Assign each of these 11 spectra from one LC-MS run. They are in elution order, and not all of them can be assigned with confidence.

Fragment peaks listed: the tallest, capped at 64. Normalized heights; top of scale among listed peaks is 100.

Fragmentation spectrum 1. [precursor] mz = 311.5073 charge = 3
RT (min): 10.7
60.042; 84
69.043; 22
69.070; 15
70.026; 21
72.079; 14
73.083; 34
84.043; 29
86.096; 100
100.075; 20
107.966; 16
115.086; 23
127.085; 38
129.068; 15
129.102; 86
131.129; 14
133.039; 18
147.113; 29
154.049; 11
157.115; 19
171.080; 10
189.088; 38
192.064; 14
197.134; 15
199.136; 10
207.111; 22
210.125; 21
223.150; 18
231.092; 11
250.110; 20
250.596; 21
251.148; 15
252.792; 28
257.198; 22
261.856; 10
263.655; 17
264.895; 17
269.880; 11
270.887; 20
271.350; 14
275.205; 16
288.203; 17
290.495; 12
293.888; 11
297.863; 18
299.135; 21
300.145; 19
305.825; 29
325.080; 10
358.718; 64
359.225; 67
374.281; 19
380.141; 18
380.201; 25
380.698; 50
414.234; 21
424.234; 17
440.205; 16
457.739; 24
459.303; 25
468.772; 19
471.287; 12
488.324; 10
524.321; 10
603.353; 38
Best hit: SEIDNVKK
Probability correct: 95%
Alternatives: none in contention
Calculated mass: 931.4975 Da | Protein's organism: Homo sapiens | Order not fixed by the main ion series: S1-E2
Peaks accounted for:
ion	m/z
V immonium	72.08
L/I immonium	86.10
y1-H2O+	129.10
y1+	147.11
a2+	189.09
y2-H2O+	257.20
y2+	275.21
prec-NH3+++	305.83
y6++	358.72
y3+	374.28
y7-H2O++	414.23
y4-NH3+	471.29
y4+	488.32
y5+	603.35

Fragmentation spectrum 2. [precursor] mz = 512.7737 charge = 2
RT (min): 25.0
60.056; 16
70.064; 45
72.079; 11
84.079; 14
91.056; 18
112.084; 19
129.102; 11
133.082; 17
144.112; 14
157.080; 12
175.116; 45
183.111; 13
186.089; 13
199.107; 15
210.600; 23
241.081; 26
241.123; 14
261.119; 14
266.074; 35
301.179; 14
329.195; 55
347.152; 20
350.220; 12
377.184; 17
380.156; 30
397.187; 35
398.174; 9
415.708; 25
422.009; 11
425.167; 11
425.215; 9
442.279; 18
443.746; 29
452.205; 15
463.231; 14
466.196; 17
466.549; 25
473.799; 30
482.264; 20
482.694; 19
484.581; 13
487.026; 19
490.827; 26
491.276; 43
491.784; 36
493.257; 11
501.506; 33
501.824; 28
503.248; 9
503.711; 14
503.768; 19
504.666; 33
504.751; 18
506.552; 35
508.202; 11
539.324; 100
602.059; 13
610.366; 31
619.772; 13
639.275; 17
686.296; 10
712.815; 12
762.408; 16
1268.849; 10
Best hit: none found

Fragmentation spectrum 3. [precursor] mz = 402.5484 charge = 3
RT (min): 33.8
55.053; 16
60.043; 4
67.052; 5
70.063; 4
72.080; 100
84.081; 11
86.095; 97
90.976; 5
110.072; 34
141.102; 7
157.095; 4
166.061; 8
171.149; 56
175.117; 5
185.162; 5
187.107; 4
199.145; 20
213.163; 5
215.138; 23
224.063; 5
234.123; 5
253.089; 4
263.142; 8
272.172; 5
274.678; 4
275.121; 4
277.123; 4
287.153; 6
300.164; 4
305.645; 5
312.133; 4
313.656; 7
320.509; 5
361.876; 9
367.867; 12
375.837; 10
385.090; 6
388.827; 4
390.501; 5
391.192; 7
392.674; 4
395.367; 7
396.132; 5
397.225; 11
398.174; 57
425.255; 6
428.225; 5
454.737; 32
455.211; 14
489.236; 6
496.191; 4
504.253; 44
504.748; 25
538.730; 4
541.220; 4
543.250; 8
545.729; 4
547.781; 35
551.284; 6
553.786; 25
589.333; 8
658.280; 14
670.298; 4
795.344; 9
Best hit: unidentified

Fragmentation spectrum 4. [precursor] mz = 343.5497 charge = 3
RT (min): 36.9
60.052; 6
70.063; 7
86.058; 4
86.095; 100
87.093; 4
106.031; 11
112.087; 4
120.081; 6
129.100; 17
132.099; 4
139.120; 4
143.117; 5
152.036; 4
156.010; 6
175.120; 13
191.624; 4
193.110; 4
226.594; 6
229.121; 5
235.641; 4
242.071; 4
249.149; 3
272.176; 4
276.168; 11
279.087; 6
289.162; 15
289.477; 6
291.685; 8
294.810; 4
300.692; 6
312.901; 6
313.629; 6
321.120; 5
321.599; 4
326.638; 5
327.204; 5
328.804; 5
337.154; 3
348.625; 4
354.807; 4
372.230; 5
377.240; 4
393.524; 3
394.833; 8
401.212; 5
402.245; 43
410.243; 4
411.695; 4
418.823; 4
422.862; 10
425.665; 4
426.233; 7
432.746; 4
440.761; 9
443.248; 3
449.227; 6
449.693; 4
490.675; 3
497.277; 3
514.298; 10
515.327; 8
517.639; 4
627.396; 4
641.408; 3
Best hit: SKINALLNR
Probability correct: 30%
Alternatives: none in contention
Peaks accounted for:
ion	m/z
L/I immonium	86.10
R-NH3 immonium	112.09
y1+	175.12
y3-NH3++	193.11
y2+	289.16
y3+	402.25
b4-NH3+	426.23
b5-NH3+	497.28
b5+	514.30
y4+	515.33

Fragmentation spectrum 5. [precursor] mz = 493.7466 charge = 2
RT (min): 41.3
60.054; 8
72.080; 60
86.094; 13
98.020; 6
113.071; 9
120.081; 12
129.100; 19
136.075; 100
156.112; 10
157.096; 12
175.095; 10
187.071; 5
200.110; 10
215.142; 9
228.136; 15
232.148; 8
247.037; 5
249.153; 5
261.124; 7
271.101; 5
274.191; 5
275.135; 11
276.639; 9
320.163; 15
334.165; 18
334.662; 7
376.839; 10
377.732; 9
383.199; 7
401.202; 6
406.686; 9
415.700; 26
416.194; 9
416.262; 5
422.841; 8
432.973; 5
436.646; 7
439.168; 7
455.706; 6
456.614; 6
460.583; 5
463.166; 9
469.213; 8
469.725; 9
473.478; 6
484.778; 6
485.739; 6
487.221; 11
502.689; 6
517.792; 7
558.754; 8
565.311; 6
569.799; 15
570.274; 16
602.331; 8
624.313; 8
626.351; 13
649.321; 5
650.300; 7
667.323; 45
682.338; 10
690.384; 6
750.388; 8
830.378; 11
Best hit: no reliable match

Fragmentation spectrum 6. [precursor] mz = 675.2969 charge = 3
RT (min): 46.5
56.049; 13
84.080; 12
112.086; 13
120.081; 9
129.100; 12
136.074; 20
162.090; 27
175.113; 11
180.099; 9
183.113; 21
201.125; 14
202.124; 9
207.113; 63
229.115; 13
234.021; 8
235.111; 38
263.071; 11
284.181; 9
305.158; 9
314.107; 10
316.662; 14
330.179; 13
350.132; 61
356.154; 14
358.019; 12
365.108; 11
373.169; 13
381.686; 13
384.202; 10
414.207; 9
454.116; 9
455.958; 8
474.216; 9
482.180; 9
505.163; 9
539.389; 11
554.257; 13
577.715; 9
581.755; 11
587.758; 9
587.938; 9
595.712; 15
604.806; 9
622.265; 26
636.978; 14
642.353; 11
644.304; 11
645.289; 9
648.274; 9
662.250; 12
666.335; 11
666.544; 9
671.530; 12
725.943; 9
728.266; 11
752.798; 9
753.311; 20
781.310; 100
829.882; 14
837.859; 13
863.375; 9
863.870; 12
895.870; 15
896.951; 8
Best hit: no reliable match

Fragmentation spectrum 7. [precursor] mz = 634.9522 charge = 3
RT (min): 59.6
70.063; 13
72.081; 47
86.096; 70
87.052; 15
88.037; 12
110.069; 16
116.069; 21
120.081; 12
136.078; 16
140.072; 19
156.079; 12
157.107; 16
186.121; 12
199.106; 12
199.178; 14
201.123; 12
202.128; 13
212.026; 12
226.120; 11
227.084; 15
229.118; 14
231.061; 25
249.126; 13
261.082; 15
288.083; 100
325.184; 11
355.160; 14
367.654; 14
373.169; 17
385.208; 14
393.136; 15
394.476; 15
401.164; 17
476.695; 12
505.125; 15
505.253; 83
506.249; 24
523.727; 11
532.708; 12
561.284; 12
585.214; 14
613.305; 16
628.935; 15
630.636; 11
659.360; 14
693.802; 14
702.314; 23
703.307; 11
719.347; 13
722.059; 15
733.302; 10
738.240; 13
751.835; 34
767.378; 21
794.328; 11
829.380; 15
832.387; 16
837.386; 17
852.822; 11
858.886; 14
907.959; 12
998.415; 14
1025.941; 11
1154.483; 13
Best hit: unassigned

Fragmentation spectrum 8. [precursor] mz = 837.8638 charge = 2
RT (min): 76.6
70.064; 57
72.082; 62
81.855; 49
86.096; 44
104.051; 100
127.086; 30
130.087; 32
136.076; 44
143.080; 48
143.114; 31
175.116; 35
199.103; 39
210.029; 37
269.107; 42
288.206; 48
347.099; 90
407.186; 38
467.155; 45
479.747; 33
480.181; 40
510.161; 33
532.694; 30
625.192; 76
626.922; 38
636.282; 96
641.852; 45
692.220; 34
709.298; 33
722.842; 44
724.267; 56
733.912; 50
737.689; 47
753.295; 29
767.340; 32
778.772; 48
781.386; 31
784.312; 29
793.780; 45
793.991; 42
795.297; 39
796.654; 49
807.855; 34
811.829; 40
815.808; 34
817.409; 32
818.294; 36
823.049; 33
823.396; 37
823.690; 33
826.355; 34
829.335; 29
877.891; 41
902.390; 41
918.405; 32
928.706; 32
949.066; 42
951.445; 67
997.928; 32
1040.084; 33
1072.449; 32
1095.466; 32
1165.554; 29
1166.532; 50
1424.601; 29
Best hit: no peptide assigned

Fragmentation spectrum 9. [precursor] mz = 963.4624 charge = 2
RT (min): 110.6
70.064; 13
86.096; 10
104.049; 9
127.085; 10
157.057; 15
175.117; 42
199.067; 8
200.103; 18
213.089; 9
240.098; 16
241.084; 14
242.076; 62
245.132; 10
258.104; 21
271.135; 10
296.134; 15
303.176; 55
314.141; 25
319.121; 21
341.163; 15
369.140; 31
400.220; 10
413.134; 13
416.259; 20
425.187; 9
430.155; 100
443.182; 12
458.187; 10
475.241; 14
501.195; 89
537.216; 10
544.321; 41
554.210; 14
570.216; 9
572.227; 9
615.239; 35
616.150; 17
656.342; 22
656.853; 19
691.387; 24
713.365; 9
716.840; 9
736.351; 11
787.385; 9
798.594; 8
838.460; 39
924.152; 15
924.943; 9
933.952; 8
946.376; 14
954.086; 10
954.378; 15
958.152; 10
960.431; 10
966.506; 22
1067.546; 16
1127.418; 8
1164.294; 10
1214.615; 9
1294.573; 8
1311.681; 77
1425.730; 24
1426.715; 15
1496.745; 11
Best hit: no confident match

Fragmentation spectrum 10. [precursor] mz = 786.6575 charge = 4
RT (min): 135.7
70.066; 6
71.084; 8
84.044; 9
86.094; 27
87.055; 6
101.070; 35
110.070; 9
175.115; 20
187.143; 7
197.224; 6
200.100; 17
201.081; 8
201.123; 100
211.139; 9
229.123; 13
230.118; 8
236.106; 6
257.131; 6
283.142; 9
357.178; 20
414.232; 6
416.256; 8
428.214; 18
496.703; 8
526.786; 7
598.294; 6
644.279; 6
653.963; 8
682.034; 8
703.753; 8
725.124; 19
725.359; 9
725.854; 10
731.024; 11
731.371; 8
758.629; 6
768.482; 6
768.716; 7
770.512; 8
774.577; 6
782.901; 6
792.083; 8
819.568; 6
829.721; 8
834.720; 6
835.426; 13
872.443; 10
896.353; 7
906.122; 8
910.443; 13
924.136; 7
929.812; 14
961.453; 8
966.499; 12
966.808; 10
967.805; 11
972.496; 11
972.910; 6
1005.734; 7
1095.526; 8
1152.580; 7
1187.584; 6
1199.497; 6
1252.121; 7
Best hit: DIQATIQALESHIDSTLIFHGPFSAFER
Probability correct: 90%
Alternatives: none in contention
Calculated mass: 3142.5724 Da | Protein's organism: Haloferax mediterranei | Order not fixed by the main ion series: D1-I2, I6-Q7, A8-L9, E10-H20, G21-R28
Peaks accounted for:
ion	m/z
P immonium	70.07
E-H2O immonium	84.04
L/I immonium	86.09
Q immonium	101.07
H immonium	110.07
a2+	201.12
b3+	357.18
IQAT internal	414.23
b4+	428.21
y7-H2O+	835.43
y23+++	872.44
y24+++	906.12
y8+	910.44
y25+++	929.81
b18-H2O++	966.50
y26+++	972.50
y19++	1095.53
b11-H2O+	1152.58
y21++	1187.58

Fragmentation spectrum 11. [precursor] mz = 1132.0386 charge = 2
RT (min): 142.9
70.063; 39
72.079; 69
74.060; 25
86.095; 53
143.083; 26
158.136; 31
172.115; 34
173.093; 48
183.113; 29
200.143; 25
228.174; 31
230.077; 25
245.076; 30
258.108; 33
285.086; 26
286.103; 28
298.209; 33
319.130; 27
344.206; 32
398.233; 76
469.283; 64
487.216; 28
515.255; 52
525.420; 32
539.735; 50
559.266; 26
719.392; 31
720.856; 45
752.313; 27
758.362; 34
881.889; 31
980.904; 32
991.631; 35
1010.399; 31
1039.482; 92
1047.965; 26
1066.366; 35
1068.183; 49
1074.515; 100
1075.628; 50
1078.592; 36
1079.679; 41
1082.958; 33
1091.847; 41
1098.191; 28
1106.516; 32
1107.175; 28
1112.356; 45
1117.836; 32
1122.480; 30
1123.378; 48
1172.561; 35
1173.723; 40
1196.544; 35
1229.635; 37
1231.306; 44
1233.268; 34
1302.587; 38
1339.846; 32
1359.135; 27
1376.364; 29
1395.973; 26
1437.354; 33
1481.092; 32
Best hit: no reliable match

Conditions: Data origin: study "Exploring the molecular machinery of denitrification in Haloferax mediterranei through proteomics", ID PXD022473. Organism(s): Haloferax mediterranei ATCC 33500. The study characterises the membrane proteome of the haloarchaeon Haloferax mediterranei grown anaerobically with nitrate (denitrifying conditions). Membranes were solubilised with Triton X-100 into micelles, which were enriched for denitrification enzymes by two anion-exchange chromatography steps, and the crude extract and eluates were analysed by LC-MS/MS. Sample details: strain: R-4 (ATCC 33500); material: membrane fraction (detergent micelles); genotype: wild type; treatment: anaerobic with 50 mM nitrate (denitrifying); time: 6 days anaerobic incubation; medium: 20% salt water with 0.5% yeast extract; extract: Triton X-100 solubilised membrane proteins; method: reversed-phase peptide LC, positive ESI QTOF, Auto MS/MS. The proteins underwent trypsin digestion. Fragmentation: CID.